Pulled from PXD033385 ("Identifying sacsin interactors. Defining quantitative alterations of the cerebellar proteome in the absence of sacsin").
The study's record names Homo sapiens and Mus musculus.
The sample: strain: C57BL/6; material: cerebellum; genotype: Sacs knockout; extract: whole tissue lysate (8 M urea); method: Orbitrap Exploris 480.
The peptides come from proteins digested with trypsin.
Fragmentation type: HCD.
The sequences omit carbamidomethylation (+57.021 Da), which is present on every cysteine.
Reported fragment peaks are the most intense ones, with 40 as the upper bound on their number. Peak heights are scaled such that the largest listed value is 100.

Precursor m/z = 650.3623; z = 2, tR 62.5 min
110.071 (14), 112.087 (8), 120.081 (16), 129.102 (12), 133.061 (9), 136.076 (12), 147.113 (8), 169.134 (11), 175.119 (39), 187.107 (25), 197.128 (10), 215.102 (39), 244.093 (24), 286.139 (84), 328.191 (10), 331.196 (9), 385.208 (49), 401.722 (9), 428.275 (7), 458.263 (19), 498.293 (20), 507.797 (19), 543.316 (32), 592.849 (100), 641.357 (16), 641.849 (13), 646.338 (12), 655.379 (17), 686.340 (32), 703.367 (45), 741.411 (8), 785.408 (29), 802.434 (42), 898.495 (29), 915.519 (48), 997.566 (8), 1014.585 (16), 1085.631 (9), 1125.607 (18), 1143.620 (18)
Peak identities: 175.119 y1 | 428.275 y3 | 703.367 y6 | 802.434 y7 | 401.722 y7^2+ | 915.519 y8 | 458.263 y8^2+ | 1014.585 y9 | 507.797 y9^2+ | 1085.631 y10 | 543.316 y10^2+ | 592.849 y11^2+ | 215.102 b2 | 286.139 b3 | 385.208 b4 | 498.293 b5 | 741.411 b8 | 1125.607 b11 | 686.340 y6-NH3 | 785.408 y7-NH3 | 898.495 y8-NH3 | 997.566 y9-NH3 | 187.107 a2 | 641.357 precursor-H2O^2+ | 641.849 precursor-NH3^2+ | 112.087 Imm-R-NH3
Sequence: DVAVLVGSMPRR (99%)
Modified residues: none
Chemical formula: C55H98N18O16S
Calculated monoisotopic mass: 1298.7129 Da
Explained intensity: 81%
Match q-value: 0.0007
Source protein: Malate dehydrogenase, cytoplasmic (Mdh1, P14152)
Protein positions: 82-93
Protein's organism: Mus musculus
Termini: one end was not made by the enzyme